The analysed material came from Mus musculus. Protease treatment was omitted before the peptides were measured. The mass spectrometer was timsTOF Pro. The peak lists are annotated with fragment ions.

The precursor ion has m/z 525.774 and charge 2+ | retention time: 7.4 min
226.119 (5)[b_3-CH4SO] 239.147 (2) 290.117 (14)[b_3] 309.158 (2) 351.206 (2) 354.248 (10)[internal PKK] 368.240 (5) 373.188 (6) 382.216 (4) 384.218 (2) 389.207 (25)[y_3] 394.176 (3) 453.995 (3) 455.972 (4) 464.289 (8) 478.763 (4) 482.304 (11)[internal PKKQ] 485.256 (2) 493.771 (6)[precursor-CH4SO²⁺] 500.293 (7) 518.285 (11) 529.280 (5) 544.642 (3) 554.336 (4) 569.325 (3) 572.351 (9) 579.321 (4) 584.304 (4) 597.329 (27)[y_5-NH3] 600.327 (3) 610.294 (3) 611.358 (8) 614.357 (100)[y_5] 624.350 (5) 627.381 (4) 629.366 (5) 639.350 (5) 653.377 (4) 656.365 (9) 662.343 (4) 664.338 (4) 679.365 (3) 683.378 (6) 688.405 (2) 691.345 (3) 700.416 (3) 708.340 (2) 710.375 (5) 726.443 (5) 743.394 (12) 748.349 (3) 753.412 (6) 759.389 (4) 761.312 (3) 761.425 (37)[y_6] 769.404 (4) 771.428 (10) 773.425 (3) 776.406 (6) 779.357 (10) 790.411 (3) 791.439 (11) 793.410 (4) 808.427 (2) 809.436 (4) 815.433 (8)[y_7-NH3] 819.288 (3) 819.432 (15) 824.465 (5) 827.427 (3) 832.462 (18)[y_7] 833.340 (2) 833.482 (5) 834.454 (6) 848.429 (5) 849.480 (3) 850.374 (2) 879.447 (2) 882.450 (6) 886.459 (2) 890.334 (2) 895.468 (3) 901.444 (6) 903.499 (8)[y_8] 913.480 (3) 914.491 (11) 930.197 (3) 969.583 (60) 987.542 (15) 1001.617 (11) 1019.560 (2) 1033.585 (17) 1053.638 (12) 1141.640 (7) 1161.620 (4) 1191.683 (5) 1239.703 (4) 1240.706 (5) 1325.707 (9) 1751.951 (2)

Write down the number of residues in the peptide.
9 residues long.

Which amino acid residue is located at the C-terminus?
That is asparagine (N).

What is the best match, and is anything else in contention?
- M[+15.9949]AAFPKKQN (high)